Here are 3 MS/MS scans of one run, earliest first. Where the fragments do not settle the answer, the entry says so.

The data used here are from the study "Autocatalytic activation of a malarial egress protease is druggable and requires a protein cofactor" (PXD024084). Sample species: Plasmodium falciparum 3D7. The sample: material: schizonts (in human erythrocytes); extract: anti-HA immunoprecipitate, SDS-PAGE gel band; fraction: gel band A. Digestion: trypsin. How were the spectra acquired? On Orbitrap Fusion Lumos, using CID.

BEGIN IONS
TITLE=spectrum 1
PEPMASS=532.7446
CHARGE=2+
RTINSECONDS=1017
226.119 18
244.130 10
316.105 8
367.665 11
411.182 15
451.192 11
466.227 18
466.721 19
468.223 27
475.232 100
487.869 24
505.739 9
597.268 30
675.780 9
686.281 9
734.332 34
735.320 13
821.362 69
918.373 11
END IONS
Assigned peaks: y(5) (734.332) | y(5)++ (367.665) | y(6) +S (821.362) | y(6)++ (411.182) | y(7)++ +K (475.232) | b(2) +DK (244.130) | b(4) +SH (468.223) | b(5) +E (597.268) | b(7) +C[Propionamide]F (918.373) | y(7)-H2O++ (466.227) | y(7)-NH3++ (466.721) | b(2)-H2O (226.119) | b(4)-NH3 (451.192)
Sequence: DKSHEC[Propionamide]FK (likely)

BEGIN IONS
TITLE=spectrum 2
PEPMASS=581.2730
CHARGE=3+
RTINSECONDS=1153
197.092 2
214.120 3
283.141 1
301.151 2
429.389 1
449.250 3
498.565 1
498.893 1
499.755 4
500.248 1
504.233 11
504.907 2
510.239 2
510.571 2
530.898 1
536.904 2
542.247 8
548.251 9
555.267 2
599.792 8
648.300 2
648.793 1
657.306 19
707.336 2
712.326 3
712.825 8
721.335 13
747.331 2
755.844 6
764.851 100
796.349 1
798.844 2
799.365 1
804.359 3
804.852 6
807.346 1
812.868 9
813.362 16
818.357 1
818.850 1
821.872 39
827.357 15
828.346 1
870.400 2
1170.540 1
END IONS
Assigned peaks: y(3) +C[Carbamidomethyl]K[Methyl]K (449.250) | y(5) +EE (707.336) | y(6) +Y (870.400) | y(7)++ +K (499.755) | y(9)++ +AE (599.792) | y(10)++ +D (657.306) | y(11)++ +Q (721.335) | y(12)++ +S (764.851) | y(12)+++ (510.239) | y(13)++ +N (821.872) | y(13)+++ (548.251) | b(2) +VN (214.120) | b(3) +S (301.151) | y(8)-H2O++ (555.267) | y(10)-H2O++ (648.300) | y(10)-NH3++ (648.793) | y(11)-H2O++ (712.326) | y(11)-NH3++ (712.825) | y(12)-H2O++ (755.844) | y(13)-H2O++ (812.868) | y(13)-NH3++ (813.362) | b(2)-NH3 (197.092) | b(3)-H2O (283.141) | y(12)+++ isotope (510.571)
Sequence: VNSQDAEKYEEC[Carbamidomethyl]K[Methyl]K (possible) or VNSQDAEKYE[Methyl]EC[Carbamidomethyl]KK (unlikely) or VNSQDAEKYEE[Methyl]C[Carbamidomethyl]KK (unlikely)
The peaks do not settle the modification site.
Source protein: Serine-repeat antigen protein 6 (SERA6, Q9TY96); Residues: 985-998

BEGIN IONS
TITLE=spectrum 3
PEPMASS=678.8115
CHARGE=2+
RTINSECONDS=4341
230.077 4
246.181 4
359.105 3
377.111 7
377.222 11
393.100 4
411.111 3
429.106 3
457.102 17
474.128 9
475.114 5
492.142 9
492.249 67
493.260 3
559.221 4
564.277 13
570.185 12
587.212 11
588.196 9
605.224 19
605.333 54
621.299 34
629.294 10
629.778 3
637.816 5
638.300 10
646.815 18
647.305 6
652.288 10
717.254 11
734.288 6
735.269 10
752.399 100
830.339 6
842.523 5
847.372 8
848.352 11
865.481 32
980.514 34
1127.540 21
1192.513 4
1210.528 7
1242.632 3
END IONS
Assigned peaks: y(2) +VK (246.181) | y(3) +M (377.222) | y(4) +D (492.249) | y(5) +I (605.333) | y(6) +F (752.399) | y(7) +L (865.481) | y(8) +D (980.514) | y(9) +M[Oxidation] (1127.540) | y(9)++ (564.277) | y(10)++ +N (621.299) | b(2) +N[Deamidated]N (230.077) | b(3) +M[Oxidation] (377.111) | b(4) +D (492.142) | b(5) +L (605.224) | b(10) (1210.528) | b(3)-H2O (359.105) | b(4)-H2O (474.128) | b(4)-NH3 (475.114) | b(5)-H2O (587.212) | b(5)-NH3 (588.196) | b(6)-H2O (734.288) | b(6)-NH3 (735.269) | b(7)-H2O (847.372) | b(7)-NH3 (848.352) | b(10)-H2O (1192.513) | precursor-CH4SO++ (646.815)
Sequence: N[Deamidated]NM[Oxidation]DLFIDMVK (probable) or NN[Deamidated]M[Oxidation]DLFIDMVK (unlikely)
The peaks do not settle the modification site.
Calculated mass: 1355.6101 Da; Source protein: Serine-repeat antigen protein 6 (SERA6, Q9TY96); Residues: 761-771; Stretches of unproven order: none